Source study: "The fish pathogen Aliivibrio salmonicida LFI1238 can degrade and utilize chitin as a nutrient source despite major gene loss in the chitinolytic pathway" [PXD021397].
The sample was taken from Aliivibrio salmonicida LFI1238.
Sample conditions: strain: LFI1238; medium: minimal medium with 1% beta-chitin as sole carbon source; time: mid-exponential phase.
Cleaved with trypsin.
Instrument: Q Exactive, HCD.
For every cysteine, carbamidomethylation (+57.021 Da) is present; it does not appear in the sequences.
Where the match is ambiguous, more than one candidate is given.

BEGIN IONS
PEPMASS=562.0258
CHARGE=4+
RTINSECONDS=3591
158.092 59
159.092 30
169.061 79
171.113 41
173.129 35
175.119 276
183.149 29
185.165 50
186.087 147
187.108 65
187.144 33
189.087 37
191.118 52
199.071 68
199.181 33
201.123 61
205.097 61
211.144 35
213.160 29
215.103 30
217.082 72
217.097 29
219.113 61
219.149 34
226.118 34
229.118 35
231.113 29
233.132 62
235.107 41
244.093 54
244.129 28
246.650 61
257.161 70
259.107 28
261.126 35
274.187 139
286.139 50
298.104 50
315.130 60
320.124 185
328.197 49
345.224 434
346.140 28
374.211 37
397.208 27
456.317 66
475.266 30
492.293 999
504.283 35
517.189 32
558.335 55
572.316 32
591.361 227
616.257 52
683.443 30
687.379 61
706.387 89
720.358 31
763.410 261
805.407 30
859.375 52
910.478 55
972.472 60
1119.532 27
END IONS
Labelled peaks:
- 158.092: a_2
- 169.061: b_2-NH3
- 171.113: int. AV
- 175.119: y_1
- 186.087: b_2
- 187.108: int. DV-CO
- 189.087: int. ES-CO
- 191.118: int. FA-CO
- 199.071: int. ES-H2O
- 201.123: int. DL-CO
- 205.097: int. FG
- 215.103: int. DV
- 217.082: int. ES
- 217.097: int. FS-H2O
- 219.113: int. FA
- 229.118: int. DL
- 235.107: int. FS
- 244.093: int. NE
- 244.129: int. KD
- 246.650: y_4²⁺
- 257.161: y_2-NH3
- 274.187: y_2
- 298.104: b_3-NH3
- 315.130: b_3
- 320.124: int. FGD
- 328.197: y_3-NH3
- 345.224: y_3
- 475.266: y_4-NH3
- 492.293: y_4
- 504.283: int. KDLF
- 517.189: b_5
- 591.361: y_5
- 616.257: b_6
- 706.387: y_6
- 763.410: y_7
- 859.375: b_8
- 910.478: y_8
- 972.472: b_9
- 1119.532: b_10
Likeliest peptide: ANESDVKDLFSEFGDVFAVR
ID confidence: near certain
Formula: C100H149N25O34
Backbone bonds with an ion: 15 of 19
From protein: RNA binding protein (VSAL_I2883, B6ENT0)
Precursor neutral mass: 2244.074 Da